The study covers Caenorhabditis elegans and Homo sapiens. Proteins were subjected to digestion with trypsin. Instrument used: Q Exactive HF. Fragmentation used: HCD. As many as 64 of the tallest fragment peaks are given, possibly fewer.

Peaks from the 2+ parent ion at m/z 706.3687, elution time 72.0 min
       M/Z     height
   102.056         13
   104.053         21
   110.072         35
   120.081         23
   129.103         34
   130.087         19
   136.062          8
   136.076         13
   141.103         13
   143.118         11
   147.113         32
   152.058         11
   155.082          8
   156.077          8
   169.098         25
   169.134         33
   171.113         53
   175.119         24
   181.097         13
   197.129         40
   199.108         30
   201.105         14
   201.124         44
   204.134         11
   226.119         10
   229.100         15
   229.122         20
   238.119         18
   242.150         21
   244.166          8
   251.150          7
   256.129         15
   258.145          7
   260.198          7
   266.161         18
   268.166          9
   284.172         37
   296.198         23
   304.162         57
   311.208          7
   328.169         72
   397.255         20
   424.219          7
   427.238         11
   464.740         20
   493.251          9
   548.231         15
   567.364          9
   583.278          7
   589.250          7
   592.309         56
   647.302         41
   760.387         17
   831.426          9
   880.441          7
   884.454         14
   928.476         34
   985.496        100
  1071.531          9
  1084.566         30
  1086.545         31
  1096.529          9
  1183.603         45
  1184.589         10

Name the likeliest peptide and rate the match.
MPVVTSDDAVIHK
Match confidence: near certain, 99%
Lower-ranked matches: -

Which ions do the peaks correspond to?
104.053 -> imm. M; 110.072 -> imm. H; 129.103 -> y1-H2O; 130.087 -> y1-NH3; 147.113 -> y1; 201.105 -> a2; 229.100 -> b2; 266.161 -> y2-H2O; 284.172 -> y2; 296.198 -> internal PVV; 328.169 -> b3; 397.255 -> y3; 427.238 -> b4; 493.251 -> y9++; 567.364 -> y5; 884.454 -> y8; 985.496 -> y9; 1084.566 -> y10

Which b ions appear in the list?
b2, b3 and b4.

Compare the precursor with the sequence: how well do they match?
Since the calculated m/z is 706.3661, the error works out to +3.6 ppm.